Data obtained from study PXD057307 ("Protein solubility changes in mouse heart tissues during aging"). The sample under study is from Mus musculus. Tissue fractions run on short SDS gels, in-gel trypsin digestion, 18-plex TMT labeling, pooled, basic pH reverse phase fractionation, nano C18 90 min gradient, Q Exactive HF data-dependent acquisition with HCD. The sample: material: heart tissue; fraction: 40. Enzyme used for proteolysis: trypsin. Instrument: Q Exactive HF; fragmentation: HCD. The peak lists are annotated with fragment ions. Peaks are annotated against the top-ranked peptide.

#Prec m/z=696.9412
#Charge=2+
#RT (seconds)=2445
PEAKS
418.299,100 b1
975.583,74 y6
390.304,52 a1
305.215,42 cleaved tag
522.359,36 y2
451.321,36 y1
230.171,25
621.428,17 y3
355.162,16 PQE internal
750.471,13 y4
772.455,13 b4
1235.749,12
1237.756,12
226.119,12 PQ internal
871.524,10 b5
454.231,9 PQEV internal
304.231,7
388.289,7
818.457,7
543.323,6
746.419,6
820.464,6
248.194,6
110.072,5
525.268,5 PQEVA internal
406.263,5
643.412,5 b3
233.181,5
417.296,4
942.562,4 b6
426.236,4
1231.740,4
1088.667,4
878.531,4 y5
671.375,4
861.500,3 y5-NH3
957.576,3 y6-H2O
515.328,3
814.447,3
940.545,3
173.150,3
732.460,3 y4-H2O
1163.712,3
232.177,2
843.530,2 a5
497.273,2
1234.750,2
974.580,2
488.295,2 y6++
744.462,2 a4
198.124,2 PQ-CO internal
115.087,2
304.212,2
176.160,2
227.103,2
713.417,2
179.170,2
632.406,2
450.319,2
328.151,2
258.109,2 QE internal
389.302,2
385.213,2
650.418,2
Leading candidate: (tmtpro)-LPQEVAK(tmtpro) [very strong, 99%]
PTMs: a TMTpro tag on the N-terminus and a TMTpro tag on K7
Chemical formula: C51[13C]14H111N11[15N]4O17
Calculated mass: 1391.8633 Da
Precursor error: +3.2 ppm
Intensity explained: 73%
Protein match: Deoxynucleoside triphosphate triphosphohydrolase SAMHD1 (Samhd1, Q60710)
Observed mass: 1391.868 Da